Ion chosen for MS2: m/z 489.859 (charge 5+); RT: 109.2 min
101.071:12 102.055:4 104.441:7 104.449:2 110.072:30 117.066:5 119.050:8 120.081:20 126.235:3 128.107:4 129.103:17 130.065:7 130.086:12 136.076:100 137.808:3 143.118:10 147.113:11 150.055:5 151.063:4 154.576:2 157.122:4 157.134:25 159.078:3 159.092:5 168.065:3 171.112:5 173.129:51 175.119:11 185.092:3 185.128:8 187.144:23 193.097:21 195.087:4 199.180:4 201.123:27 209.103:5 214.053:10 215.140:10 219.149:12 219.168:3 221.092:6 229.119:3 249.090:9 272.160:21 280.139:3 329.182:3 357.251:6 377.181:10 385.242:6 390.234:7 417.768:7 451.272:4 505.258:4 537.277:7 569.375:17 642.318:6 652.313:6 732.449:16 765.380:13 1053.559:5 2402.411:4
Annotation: 101.071 = immonium Q | 110.072 = immonium H | 129.103 = y1-H2O | 130.086 = y1-NH3 | 136.076 = immonium Y | 143.118 = int(VA-CO) | 147.113 = y1 | 157.134 = int(AI-CO) | 171.112 = int(VA) | 173.129 = a2 | 185.128 = int(AI) | 193.097 = int(GY-CO) | 195.087 = int(GH) | 201.123 = b2 | 209.103 = int(HA) | 221.092 = int(GY) | 272.160 = b3 | 280.139 = int(AHA) | 357.251 = a4 | 385.242 = b4 | 390.234 = y4 | 505.258 = y5 | 642.318 = y6 | 1053.559 = y10
Leading candidate: TVAIIGYGSQGHAHALNLHDSGVK (90%)
Share of listed intensity explained: 61%
Bond coverage: 8 of 23
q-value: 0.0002
From protein: Ketol-acid reductoisomerase (NADP(+)) (ilvC, Q7WCP6)
Residues: 18-41
Species: Bordetella bronchiseptica
Neutral mass: 2444.259 Da
Stretches of unproven order: T1-V2, I5-H14, A15-L18, S21-V23

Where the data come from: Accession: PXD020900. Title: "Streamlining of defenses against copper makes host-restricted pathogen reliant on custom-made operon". The sample material stems from Bordetella bronchiseptica. The sample: material: cells; medium: Stainer-Scholte medium. The digestion used trypsin. Instrument = Q Exactive.